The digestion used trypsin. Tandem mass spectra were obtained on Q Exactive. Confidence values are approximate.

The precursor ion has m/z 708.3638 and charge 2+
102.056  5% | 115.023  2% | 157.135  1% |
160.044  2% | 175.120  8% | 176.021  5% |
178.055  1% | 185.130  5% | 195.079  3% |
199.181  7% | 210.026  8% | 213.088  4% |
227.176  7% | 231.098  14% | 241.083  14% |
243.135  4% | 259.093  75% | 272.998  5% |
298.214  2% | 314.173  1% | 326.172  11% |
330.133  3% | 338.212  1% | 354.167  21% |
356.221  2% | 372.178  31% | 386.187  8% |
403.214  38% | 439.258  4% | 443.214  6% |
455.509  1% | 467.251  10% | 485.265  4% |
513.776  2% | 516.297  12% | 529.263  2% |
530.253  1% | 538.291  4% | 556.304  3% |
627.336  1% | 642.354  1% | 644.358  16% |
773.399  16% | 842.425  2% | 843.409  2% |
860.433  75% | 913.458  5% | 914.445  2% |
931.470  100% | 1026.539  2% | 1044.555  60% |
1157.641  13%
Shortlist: {"EEILASEQLPMR": 0.99}
Theoretical neutral mass: 1414.7126 Da
Precursor mass error: +0.3 ppm
Explained intensity: 90%
Bond coverage: 9 of 11
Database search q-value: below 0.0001
Neutral mass: 1414.713 Da
Order taken from the database: P10-M11
Marked peaks:
ion	m/z
y1	175.120
y3	403.214
y4	516.297
y5	644.358
y6	773.399
y7	860.433
y8	931.470
y9	1044.555
y10	1157.641
b2	259.093
b3	372.178
b4	485.265
b5	556.304
y3-17	386.187
y5-17	627.336
y7-18	842.425
y7-17	843.409
y8-18	913.458
y8-17	914.445
y9-18	1026.539
y9-18^2+	513.776
b2-18	241.083
b3-18	354.167
b4-18	467.251
b5-18	538.291
a1	102.056
a2	231.098
internal-LA-28	157.135
internal-LA	185.130
internal-IL-28	199.181
internal-IL	227.176
internal-EI	243.135
internal-ILA	298.214
internal-EIL	356.221